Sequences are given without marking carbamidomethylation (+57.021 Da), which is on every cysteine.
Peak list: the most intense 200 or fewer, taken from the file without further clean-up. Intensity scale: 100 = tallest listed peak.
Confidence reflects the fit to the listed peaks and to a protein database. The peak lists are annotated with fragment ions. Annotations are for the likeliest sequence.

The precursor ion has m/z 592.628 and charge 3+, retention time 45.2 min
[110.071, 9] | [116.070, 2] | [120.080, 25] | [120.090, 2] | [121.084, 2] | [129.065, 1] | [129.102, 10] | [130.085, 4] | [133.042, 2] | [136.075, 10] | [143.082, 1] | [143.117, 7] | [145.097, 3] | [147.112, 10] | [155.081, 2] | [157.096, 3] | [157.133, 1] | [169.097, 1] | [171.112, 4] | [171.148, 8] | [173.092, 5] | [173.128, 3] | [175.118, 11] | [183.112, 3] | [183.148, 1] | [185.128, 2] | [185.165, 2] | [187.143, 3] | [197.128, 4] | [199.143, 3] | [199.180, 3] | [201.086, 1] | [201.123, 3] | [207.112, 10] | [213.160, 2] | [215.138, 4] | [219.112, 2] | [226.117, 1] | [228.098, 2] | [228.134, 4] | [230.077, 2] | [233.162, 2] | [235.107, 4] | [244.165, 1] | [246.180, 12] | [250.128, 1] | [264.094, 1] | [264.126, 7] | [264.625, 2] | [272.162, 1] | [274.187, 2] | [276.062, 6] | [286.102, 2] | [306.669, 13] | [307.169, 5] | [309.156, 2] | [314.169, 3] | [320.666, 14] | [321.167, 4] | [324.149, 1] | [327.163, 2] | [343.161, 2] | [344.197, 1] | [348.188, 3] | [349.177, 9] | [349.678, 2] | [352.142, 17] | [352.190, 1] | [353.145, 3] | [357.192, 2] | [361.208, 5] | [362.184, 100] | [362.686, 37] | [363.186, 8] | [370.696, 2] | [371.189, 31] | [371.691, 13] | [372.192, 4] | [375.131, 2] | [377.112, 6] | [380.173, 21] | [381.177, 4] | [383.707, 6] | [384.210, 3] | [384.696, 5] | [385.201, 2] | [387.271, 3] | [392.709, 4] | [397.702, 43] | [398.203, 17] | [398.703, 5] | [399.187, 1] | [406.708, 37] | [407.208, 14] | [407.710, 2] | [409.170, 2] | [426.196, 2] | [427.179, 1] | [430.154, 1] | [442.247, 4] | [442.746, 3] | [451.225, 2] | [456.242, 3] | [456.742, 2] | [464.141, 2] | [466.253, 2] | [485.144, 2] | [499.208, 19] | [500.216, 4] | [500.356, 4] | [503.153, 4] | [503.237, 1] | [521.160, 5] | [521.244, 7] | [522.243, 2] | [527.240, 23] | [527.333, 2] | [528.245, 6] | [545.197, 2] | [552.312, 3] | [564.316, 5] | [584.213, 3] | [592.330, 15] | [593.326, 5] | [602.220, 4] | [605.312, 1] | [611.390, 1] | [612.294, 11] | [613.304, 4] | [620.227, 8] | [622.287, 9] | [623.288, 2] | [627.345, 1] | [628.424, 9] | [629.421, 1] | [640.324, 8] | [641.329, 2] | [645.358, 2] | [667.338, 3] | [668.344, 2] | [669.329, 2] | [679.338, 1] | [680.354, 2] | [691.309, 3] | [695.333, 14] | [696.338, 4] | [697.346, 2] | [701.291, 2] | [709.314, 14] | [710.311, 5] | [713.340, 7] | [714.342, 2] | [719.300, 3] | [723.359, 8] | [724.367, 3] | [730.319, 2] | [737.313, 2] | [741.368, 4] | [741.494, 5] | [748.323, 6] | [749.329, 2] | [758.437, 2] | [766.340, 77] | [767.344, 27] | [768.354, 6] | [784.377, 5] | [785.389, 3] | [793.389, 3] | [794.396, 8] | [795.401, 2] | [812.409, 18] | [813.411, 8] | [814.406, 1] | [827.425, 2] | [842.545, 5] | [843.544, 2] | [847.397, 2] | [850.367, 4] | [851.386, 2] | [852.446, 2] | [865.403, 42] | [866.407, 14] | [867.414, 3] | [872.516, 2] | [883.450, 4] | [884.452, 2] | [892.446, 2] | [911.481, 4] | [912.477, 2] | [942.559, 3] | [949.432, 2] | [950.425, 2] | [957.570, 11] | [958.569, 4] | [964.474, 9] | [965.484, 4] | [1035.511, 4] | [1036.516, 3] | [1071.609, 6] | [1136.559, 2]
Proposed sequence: no reliable match

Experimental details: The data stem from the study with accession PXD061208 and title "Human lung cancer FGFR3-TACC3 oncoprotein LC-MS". Sample organism: Homo sapiens. Sample conditions: strain: A549; material: cell lysate immunoprecipitate; genotype: FGFR3 overexpression; extract: anti-FLAG immunoprecipitation. Proteins were proteolysed with trypsin. Instrument: Orbitrap Exploris 480, HCD.